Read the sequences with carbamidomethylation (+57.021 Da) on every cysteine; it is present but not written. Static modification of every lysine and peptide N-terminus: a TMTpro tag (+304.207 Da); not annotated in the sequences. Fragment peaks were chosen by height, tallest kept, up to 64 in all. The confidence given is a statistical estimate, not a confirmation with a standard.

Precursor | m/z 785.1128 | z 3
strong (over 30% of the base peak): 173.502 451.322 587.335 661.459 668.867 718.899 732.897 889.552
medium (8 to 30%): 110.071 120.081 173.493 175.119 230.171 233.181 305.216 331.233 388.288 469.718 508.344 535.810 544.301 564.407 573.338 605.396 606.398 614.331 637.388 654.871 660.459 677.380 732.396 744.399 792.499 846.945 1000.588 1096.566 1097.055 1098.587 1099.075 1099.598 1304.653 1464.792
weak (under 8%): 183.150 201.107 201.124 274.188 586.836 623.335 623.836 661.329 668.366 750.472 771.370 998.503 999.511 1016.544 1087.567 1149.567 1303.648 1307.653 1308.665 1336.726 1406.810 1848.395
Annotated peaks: 451.322 [y1 +K], 564.407 [y2 +L], 661.459 [y3 +P], 331.233 [y3^2], 792.499 [y4 +M], 889.552 [y5 +P], 744.399 [y9^2], 587.335 [b4^2], 1336.726 [b5 +Y], 668.867 [b5^2], 1464.792 [b6 +Q], 732.897 [b6^2], 846.945 [b8^2 +PM], 1000.588 [y6-NH3], 120.081 [immonium F], 305.216 [whole tag]
Top hit: KECFYQPMPLK
ID confidence: confident, 99%
Alternatives: none
Monoisotopic mass: 2352.3156 Da; Explained intensity: 47%; Bond coverage: 8 of 10; Source protein: Transmembrane emp24 domain-containing protein 5 (Tmed5, Q9CXE7); Residues: 45-55; Measured neutral mass: 2352.317 Da

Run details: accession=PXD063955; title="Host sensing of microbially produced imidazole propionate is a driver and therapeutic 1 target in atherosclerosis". Sample species: Mus musculus. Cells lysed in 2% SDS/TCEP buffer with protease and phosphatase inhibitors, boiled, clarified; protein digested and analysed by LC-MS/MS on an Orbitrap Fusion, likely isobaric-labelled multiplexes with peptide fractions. Proteins were cut into peptides with trypsin. The peptide ions were fragmented by HCD; the mass spectrometer was Orbitrap Fusion.